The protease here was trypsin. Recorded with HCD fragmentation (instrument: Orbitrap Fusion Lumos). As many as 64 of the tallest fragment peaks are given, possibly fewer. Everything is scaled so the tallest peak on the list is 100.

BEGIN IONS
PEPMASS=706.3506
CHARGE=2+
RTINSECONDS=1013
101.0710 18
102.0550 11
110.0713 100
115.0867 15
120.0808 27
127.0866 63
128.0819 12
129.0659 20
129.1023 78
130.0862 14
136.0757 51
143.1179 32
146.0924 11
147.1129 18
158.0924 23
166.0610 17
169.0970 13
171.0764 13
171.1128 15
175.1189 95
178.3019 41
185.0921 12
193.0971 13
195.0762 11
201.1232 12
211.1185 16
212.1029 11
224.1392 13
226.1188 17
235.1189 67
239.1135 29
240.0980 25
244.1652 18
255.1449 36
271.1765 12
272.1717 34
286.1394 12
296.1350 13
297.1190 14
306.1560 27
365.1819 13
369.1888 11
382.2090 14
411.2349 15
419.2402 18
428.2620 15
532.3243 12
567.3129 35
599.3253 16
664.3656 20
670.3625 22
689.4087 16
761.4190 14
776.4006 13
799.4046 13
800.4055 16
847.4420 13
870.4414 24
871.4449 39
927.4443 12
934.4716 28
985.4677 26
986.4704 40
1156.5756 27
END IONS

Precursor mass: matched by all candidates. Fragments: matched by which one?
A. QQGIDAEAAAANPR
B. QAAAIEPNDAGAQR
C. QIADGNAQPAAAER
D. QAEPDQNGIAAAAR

A. Tally of matched b and y ions: 7 for A, 1 for B, 1 for C and 1 for D.

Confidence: 0.99
Fragment assignments: 101.07 a1, 102.06 Imm-E, 158.09 y1-NH3, 175.12 y1, 239.11 b2-H2O, 240.10 b2-NH3, 255.14 y2-NH3, 272.17 y2, 286.14 int. GID, 296.14 b3-H2O, 297.12 b3-NH3, 369.19 y3-NH3, 599.33 y6, 670.36 y7, 799.40 y8, 870.44 y9, 985.47 y10